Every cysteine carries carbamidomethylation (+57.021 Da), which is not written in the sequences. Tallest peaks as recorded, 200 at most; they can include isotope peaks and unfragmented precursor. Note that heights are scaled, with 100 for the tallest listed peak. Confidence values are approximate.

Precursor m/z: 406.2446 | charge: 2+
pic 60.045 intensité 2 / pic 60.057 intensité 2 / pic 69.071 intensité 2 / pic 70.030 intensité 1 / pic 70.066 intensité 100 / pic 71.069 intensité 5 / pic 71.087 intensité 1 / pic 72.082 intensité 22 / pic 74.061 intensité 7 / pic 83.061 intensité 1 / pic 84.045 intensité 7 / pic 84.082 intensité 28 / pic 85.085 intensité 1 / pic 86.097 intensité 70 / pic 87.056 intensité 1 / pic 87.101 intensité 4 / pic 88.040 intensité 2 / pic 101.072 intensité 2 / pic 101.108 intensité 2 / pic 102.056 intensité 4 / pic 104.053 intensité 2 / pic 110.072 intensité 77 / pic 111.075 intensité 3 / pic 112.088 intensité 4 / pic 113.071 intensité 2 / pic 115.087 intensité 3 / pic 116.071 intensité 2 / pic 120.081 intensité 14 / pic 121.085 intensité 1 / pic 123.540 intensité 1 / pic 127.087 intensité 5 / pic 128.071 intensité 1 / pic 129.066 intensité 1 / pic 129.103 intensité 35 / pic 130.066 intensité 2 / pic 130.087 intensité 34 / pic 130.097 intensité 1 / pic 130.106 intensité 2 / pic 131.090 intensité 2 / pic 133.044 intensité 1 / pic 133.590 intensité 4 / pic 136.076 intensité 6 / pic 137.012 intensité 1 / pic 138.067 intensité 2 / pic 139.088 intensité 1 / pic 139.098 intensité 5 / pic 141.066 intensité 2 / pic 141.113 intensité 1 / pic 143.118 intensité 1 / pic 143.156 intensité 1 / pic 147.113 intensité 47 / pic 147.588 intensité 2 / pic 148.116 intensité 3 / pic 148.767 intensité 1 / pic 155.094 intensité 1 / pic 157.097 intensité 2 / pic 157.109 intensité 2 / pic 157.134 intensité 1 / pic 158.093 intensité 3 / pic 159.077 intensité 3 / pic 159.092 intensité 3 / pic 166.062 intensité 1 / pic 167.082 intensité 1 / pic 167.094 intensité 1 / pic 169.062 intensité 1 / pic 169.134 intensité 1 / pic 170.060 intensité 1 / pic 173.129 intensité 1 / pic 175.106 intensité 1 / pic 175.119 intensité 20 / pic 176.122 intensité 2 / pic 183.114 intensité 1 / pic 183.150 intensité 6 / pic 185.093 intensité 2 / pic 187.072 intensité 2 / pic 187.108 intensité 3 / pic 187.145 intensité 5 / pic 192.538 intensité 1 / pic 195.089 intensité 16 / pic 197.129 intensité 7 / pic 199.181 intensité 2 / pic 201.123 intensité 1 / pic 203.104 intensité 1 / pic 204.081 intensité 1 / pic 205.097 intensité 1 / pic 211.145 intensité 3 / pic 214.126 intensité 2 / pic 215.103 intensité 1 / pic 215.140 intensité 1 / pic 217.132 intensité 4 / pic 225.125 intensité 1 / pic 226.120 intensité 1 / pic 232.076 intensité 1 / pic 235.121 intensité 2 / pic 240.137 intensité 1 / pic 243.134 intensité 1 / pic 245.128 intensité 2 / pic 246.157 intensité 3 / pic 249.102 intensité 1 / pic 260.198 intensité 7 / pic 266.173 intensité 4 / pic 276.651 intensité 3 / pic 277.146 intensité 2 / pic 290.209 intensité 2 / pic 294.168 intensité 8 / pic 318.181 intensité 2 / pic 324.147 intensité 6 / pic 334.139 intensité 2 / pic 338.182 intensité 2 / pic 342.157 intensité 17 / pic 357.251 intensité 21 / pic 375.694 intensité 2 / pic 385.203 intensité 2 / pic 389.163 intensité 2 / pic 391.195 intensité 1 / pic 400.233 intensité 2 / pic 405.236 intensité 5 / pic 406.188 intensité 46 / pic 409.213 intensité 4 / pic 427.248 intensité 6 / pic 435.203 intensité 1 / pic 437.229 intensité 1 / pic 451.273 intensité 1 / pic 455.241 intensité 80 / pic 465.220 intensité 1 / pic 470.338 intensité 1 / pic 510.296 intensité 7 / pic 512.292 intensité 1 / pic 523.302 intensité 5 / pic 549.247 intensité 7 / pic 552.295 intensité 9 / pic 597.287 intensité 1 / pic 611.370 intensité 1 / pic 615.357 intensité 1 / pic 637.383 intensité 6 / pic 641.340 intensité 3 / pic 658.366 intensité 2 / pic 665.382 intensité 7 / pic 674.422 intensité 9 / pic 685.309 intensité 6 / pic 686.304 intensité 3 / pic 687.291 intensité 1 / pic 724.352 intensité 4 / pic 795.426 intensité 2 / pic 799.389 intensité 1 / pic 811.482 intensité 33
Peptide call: HGFLPLK
Probability: 0.99
Molecular formula: C40H62N10O8 | Monoisotopic mass: 810.4752 Da | Taxon: Enterobacter cloacae
Assignments: 70.066 imm P, 455.241 b4, 110.072 imm H, 86.097 imm L/I, 147.113 y1, 129.103 y1-H2O, 130.087 y1-NH3, 811.482 p, 84.082 imm K-NH3, 357.251 y3, 342.157 b3, 195.089 b2, 120.081 imm F, 552.295 b5, 674.422 y6, 665.382 b6, 260.198 y2, 427.248 a4, 183.150 LP-CO internal, 324.147 b3-H2O, 637.383 a6, 71.069 imm P 13C, 87.101 imm L/I 13C, 211.145 LP internal, 276.651 b5^2, 148.116 y1 13C, 111.075 imm H 13C, 131.090 y1-NH3 13C, 318.181 GFL internal, 101.108 imm K, 470.338 y4, 205.097 GF internal, 437.229 b4-H2O, 85.085 imm K-NH3 13C, 121.085 imm F 13C, 167.094 a2

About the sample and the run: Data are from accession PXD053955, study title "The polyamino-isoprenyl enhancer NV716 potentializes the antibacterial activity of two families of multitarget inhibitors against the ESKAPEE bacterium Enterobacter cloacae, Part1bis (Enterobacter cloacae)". This one is from Enterobacter cloacae. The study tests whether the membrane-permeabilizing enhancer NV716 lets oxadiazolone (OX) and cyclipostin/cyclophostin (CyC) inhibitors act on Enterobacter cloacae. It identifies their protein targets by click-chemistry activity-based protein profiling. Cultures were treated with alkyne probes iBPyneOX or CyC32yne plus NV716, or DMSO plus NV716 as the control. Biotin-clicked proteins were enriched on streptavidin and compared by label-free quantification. Sample conditions: strain: ATCC 23355; material: cell lysate; extract: streptavidin enrichment of click-labelled proteins. The protease used was trypsin. MS used: Q Exactive Plus. Multiply charged fragments may be listed at their singly charged m/z, since the data were charge-deconvoluted.